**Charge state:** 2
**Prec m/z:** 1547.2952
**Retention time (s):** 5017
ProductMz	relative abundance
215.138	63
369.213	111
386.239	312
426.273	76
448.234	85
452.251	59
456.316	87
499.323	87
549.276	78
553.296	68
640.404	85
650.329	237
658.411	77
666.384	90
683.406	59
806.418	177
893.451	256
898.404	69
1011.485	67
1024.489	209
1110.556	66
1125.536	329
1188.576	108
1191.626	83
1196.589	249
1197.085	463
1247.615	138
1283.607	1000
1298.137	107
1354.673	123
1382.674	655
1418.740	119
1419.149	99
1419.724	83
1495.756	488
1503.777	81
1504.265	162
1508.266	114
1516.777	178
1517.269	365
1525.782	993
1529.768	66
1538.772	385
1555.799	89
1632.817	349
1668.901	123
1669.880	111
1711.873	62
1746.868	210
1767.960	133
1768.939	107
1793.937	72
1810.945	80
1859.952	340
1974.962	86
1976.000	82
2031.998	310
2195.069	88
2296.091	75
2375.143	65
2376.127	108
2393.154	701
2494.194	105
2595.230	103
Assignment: TLK[Carbamyl]LTTPTYGDLNHLVSATMSGVTTC[Carbamidomethyl]LR
How sure: 0.90
Chemical formula: C132H221N37O44S2 | Calculated mass: 3092.5635 Da | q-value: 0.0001
Annotation: 215.14 b2, 369.21 b3-NH3, 386.24 b3, 448.23 y3, 499.32 b4, 549.28 y4, 650.33 y5, 683.41 b6-H2O, 806.42 y7, 893.45 y8, 1024.49 y9, 1125.54 y10, 1188.58 y22-NH3++, 1196.59 y11, 1197.09 y22++, 1247.62 y23++, 1283.61 y12, 1298.14 y24++, 1354.67 y25++, 1382.67 y13, 1495.76 y14, 1538.77 precursor-NH3++, 1632.82 y15, 1711.87 b15, 1746.87 y16, 1793.94 b16-NH3, 1810.95 b16, 1859.95 y17, 1974.96 y18, 2032.00 y19, 2195.07 y20, 2296.09 y21, 2375.14 y22-H2O, 2376.13 y22-NH3, 2393.15 y22, 2494.19 y23, 2595.23 y24

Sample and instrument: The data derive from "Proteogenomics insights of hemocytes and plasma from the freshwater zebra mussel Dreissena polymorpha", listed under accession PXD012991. Organism: Dreissena polymorpha. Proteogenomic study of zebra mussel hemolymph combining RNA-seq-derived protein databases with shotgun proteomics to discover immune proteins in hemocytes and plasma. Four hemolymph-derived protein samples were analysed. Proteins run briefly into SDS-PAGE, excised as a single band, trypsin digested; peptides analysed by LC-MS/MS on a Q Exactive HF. Digestion enzyme: trypsin.